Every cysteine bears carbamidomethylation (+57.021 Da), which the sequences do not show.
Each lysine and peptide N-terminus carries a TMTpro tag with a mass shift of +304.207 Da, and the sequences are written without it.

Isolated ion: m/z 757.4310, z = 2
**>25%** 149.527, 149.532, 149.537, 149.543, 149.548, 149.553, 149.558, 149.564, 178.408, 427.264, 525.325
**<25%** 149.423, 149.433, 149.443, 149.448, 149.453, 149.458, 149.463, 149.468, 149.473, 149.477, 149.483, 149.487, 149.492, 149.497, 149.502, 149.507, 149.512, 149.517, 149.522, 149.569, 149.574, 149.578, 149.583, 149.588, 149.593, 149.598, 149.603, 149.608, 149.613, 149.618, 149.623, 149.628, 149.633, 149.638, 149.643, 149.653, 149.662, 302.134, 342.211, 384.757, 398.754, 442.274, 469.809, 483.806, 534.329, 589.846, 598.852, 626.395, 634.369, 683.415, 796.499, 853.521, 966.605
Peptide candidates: {"HLAGLGLTEAID": 0.90}
Molecular formula: C61[13C]7H113N15[15N]2O21
Explained intensity: 14%
Cleavages seen: 9 of 11
Observed mass: 1512.847 Da
Specificity: one end was not made by the enzyme
Order taken from the database: L2-A3, I11-D12
Labelled peaks:
427.264: b6++
442.274: b1
483.806: b7++
525.325: b8-H2O++
534.329: b8++
589.846: b9-H2O++
598.852: b9++
626.395: b3
634.369: b10++
683.415: b4
796.499: b5
853.521: b6
966.605: b7

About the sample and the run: Origin (species): Homo sapiens. The proteins had been digested by trypsin. How were the spectra acquired? On Orbitrap Fusion Lumos, using HCD.